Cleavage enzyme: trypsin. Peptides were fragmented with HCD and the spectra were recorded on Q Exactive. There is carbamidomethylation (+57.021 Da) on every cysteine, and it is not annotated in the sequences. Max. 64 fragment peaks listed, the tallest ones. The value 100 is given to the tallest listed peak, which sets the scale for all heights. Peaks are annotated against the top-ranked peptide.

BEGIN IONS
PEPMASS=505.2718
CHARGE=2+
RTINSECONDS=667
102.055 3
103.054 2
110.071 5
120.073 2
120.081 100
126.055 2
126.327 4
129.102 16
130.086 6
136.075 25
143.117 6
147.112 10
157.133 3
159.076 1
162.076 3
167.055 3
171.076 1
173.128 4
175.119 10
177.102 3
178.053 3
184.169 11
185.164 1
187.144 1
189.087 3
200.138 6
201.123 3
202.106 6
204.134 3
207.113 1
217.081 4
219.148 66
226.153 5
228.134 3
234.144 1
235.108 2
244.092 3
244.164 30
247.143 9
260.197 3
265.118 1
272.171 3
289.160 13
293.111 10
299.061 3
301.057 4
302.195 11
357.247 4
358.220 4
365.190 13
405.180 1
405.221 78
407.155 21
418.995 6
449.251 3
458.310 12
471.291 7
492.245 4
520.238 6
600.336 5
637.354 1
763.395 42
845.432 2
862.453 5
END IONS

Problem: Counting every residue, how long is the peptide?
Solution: Peptide length = 8 residues.

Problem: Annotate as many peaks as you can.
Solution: 102.055 (immonium E), 120.081 (immonium F), 129.102 (y1-H2O+), 130.086 (y1-NH3+), 136.075 (immonium Y), 147.112 (y1+), 200.138 (int(NL-CO)), 219.148 (a2+), 226.153 (y2-H2O+), 228.134 (int(NL)), 244.092 (int(EN)), 244.164 (y2+), 247.143 (b2+), 265.118 (int(YE-CO)), 293.111 (int(YE)), 357.247 (y3+), 407.155 (int(YEN)), 471.291 (y4+), 520.238 (int(YENL)), 600.336 (y5+), 763.395 (y6+)

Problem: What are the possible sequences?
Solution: {"FVYENLPK": "99%"}

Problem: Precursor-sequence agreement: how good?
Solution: theoretical_mz=505.2713; error=+1.0 ppm.

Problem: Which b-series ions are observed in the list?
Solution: b2.

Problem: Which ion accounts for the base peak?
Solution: m/z: 120.081 | Ion: immonium F | Description: the immonium ion of phenylalanine

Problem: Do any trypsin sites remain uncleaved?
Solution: No site was missed.